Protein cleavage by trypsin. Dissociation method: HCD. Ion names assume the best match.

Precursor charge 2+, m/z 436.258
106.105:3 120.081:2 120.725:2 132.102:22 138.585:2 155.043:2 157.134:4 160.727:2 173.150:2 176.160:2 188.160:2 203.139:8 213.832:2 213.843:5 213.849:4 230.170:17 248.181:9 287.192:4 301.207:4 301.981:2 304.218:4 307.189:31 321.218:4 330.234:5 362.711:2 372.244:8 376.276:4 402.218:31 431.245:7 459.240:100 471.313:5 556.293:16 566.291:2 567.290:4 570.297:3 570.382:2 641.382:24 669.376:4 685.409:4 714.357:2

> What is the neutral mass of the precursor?
870.501 Da = 2 × (m/z − 1.00728).

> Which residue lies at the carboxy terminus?
Leucine or isoleucine, written L/I.

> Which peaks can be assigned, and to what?
* 132.102 = y1
* 203.139 = y2
* 287.192 = b1
* 402.218 = b2
* 459.240 = b3
* 556.293 = b4
* 669.376 = b5
* 431.245 = a3
* 641.382 = a5
* 230.170 = tag ion

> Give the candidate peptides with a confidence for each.
  (tmt)-GDGPIAL (0.98)

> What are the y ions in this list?
y1 and y2.

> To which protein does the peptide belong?
ATP-dependent RNA helicase p62 (Rm62, P19109), residues 352 to 358 (shared; other genes: 2).

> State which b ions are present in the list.
b1, b2, b3, b4 and b5.